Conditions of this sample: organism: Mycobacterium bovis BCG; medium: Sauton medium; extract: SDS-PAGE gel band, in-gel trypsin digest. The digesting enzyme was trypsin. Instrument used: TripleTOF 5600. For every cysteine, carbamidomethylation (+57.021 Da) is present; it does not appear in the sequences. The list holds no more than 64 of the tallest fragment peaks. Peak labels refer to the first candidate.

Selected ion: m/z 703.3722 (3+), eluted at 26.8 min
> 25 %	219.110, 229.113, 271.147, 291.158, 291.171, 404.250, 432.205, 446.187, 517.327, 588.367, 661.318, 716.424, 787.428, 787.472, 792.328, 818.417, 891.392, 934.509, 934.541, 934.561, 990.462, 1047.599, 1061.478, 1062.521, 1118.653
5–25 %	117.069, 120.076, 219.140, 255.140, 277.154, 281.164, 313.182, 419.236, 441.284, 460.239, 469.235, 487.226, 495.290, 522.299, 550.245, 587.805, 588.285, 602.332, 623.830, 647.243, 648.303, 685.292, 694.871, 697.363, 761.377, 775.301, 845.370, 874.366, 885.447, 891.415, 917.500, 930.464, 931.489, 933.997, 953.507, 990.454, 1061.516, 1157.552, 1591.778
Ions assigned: FA internal 219.11; y3 291.17; QAL internal 313.18; y4 404.25; b9 2+ 446.19; b10-NH3 2+ 487.23; y5 517.33; b12 2+ 587.81; y6 588.37; b6-NH3 647.24; b13 2+ 661.32; precursor-H2O 3+ 697.36; y7 716.42; b8-NH3 775.30; y8 787.47; b8 792.33; b9-NH3 874.37; b9 891.39; y9-NH3 917.50; y9 934.54; b10 990.46; y10 1047.60; b11 1061.52; y11 1118.65; b12-NH3 1157.55; b16 1591.78
Proposed sequence: QDPHGEAGVVAIFAQALLSGK 0.99
Modifications: none
Calculated mass: 2107.1062 Da
Precursor error: -5.4 ppm
Intensity explained: 48%
Observed mass: 2107.095 Da
Residues the ladder does not order: Q1-G8, S19-K21